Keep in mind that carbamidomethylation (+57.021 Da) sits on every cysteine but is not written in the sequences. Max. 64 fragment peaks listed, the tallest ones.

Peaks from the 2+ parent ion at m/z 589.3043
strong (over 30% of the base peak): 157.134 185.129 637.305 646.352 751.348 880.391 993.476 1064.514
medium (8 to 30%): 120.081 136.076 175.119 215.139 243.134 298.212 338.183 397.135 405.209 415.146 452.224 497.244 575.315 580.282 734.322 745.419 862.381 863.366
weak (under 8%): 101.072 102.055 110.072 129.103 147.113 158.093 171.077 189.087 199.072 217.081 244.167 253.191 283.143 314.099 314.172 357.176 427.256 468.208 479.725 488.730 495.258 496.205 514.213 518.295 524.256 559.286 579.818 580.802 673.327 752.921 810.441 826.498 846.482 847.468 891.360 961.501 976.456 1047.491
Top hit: IALENGQNYR
Est. probability: 0.99
Modifications: none
Theoretical neutral mass: 1176.5887 Da
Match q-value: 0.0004
Source protein: Peptidase M23 family protein (C7S16_0931, A0AAW9CUU2)
Position in protein: 79-88
Organism: Burkholderia thailandensis
Measured neutral mass: 1176.594 Da
Ion assignments:
101.07 Q immonium
102.06 E immonium
136.08 Y immonium
157.13 a2
158.09 y1-17
175.12 y1
185.13 b2
215.14 internal-LE-28
243.13 internal-LE
298.21 b3
314.17 internal-ALE
338.18 y2
357.18 internal-LEN
427.26 b4
452.22 y3
488.73 y8-17^2
497.24 y8^2
580.28 y4
637.31 y5
734.32 y6-17
751.35 y6
862.38 y7-18
863.37 y7-17
880.39 y7
976.46 y8-17
993.48 y8
1047.49 y9-17
1064.51 y9

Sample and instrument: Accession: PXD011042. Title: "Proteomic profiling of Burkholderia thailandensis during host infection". Species listed for the study: Homo sapiens and Burkholderia thailandensis. The proteins were cleaved with trypsin. The peptides were measured on Q Exactive.